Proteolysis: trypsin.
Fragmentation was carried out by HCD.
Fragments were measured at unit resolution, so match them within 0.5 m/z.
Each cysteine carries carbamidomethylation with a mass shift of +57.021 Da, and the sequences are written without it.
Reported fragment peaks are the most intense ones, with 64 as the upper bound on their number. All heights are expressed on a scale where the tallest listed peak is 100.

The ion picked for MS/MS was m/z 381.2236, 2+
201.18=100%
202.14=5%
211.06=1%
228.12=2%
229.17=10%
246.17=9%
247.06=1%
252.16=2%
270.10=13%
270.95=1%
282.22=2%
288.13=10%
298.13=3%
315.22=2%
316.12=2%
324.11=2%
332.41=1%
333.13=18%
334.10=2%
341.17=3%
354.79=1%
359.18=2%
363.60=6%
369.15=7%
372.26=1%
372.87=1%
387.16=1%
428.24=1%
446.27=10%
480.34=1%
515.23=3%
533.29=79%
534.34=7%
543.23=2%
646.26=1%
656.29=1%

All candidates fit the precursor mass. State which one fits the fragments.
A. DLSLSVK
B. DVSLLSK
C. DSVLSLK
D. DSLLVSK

A, i.e. DLSLSVK. Compare the matched b and y ions: 8 for A, 2 for B, 2 for C and 5 for D.

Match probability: 0.99
Peak labels: 246.17 -> y2 | 333.13 -> y3 | 446.27 -> y4 | 533.29 -> y5 | 515.23 -> y5-H2O | 298.13 -> b3-H2O | 201.18 -> a2 | 288.13 -> a3 | 229.17 -> b2 or y2-NH3 | 534.34 -> y5 M+1